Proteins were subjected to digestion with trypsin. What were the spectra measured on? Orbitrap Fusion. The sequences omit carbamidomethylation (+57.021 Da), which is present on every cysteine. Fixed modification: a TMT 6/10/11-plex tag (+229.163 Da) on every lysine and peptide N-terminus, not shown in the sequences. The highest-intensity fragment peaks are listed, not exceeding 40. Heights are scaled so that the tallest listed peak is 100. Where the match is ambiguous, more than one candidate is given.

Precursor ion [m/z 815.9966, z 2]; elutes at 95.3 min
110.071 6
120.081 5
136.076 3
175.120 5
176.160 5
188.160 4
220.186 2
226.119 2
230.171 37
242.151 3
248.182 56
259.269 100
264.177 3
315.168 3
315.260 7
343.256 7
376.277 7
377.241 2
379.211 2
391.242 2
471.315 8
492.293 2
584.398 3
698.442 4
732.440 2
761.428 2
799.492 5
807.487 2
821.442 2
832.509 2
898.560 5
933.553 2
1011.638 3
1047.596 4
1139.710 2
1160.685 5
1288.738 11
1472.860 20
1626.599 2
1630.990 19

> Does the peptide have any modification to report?
No modifications to list.

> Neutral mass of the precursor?
1629.979 Da, the result of (m/z minus 1.00728) times 2.

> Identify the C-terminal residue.
It is arginine (R).

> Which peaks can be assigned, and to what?
175.120,y1
379.211,y3
492.293,y4
832.509,y7
933.553,y8
1047.596,y9
1160.685,y10
1288.738,y11
343.256,b1
471.315,b2
584.398,b3
698.442,b4
799.492,b5
898.560,b6
1011.638,b7
1139.710,b8
315.260,a1
807.487,precursor-NH3 2+
1630.990,precursor
315.168,internal NTV
120.081,imm F
230.171,tag ion

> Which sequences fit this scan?
IQLNTVLQIGFR (near certain)

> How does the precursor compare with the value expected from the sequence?
Referenced to the computed m/z of 815.9957, the error is +1.1 ppm.